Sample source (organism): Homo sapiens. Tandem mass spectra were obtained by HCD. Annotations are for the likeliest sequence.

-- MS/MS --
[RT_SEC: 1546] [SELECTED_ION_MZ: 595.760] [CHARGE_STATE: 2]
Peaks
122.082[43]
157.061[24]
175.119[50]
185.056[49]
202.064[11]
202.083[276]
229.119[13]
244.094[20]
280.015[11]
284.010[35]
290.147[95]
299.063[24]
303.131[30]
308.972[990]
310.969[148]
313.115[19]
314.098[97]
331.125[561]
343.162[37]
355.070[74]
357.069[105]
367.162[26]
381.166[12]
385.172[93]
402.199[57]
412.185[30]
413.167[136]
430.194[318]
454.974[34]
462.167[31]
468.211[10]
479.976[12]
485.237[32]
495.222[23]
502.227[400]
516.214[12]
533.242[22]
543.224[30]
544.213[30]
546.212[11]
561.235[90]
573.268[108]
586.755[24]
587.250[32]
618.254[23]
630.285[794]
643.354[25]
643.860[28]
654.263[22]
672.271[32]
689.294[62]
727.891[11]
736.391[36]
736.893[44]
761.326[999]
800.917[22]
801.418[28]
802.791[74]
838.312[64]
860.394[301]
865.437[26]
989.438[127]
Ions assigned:
- 175.119: y_1 +R
- 290.147: y_2 +D
- 502.227: y_4 +PD
- 573.268: y_5 +A
- 630.285: y_6 +G
- 761.326: y_7 +M
- 381.166: y_7^2
- 860.394: y_8 +V
- 989.438: y_9 +E
- 495.222: y_9^2
- 202.083: b_2 +SN
- 331.125: b_3 +E
- 430.194: b_4 +V
- 561.235: b_5 +M
- 618.254: b_6 +G
- 689.294: b_7 +A
- 185.056: b_2-NH3
- 313.115: b_3-H2O
- 314.098: b_3-NH3
- 412.185: b_4-H2O
- 413.167: b_4-NH3
- 543.224: b_5-H2O
- 544.213: b_5-NH3
- 672.271: b_7-NH3
- 303.131: a_3
- 402.199: a_4
- 533.242: a_5
- 586.755: prec-H2O^2
- 587.250: prec-NH3^2
- 229.119: internal EV
- 244.094: internal NE
- 343.162: internal NEV
Sequence: SNEVMGAPDDR - confident
PTMs: none
Molecular formula: C46H75N15O20S
Calculated monoisotopic mass: 1189.5034 Da
Matched intensity: 70%
Cleavages seen: 8 of 10
From protein: Leucine-rich repeat flightless-interacting protein 1 (LRRFIP1, Q32MZ4)
Protein positions: 390-400
Species: Homo sapiens